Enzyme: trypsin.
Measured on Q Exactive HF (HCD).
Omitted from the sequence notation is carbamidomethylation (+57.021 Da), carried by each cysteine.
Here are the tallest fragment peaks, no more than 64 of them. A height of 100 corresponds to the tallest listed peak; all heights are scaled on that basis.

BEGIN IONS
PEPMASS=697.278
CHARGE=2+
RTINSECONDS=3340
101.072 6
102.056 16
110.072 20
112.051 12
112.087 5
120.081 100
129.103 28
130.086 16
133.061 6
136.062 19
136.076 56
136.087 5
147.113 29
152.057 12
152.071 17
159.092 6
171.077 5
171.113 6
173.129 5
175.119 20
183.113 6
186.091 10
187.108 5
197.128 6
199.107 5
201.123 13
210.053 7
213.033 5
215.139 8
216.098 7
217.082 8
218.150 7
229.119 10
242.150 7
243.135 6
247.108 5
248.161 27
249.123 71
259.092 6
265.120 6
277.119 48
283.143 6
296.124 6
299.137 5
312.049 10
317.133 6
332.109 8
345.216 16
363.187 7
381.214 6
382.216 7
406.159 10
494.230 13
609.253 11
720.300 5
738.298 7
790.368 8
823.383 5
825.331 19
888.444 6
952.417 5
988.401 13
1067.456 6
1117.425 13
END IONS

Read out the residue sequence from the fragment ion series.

The precursor m/z of 697.278 at charge 2+ translates to a neutral mass of 1392.541 Da.

y ladder, starting at 19.018 for water plus a proton, read from the C-terminus:
y1 147.113: +128.095 = K
y2 248.161: +101.048 = T
y3 363.187: +115.026 = D
y4 494.230: +131.043 = M
y5 609.253: +115.023 = D
y6 738.298: +129.045 = E
y7 825.331: +87.033 = S
y8 988.401: +163.070 = Y
y9 1117.425: +129.024 = E
From the last y ion to the whole peptide (MH+): 276.12 = a mass that would fit E + F

b ladder, read from the N-terminal end, beginning with a proton (1.007):
b2 277.119: +276.112 = a mass that would fit E + F
b3 406.159: +129.040 = E

What the steps support is <gap 276.112>EYSEDMDTK; they leave the rest open.

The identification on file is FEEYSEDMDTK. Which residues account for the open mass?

Gap 276.112 -> FE (276.111)
Peptide mass: 1392.539 Da (calculated).

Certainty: almost certain
What each peak is: 147.113 y1; 248.161 y2; 363.187 y3; 494.230 y4; 609.253 y5; 738.298 y6; 825.331 y7; 988.401 y8; 1117.425 y9; 277.119 b2; 406.159 b3; 129.103 y1-H2O; 130.086 y1-NH3; 296.124 y5-H2O++; 249.123 a2; 217.082 internal SE; 259.092 internal EE; 332.109 internal SED; 102.056 immonium E; 120.081 immonium F; 136.076 immonium Y